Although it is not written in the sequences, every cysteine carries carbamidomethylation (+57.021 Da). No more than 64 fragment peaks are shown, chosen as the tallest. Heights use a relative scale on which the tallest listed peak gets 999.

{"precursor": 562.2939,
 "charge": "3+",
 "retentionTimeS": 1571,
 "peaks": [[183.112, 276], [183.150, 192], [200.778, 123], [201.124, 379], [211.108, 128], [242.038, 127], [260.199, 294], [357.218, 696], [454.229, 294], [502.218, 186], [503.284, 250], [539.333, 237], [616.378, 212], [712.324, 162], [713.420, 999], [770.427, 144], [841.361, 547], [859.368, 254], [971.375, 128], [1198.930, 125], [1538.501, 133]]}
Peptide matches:
1. EVEDKEEIPINELK, 90%
Modified residues: none; Formula: C73H121N17O28; Calculated mass: 1683.8567 Da; Backbone bonds with an ion: 5 of 13; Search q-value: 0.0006; Order taken from the database: E1-E7, N11-E12, L13-K14
Marked peaks: 260.20 y_2; 503.28 y_4; 616.38 y_5; 713.42 y_6; 357.22 y_6++; 859.37 b_7; 211.11 b_2-H2O; 712.32 b_6-H2O; 841.36 b_7-H2O; 201.12 a_2; 454.23 internal-PINE; 502.22 internal-EDKE

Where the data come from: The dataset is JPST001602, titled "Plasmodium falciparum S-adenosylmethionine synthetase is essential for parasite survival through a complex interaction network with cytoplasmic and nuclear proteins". The protease here was trypsin. The method of fragmentation was HCD.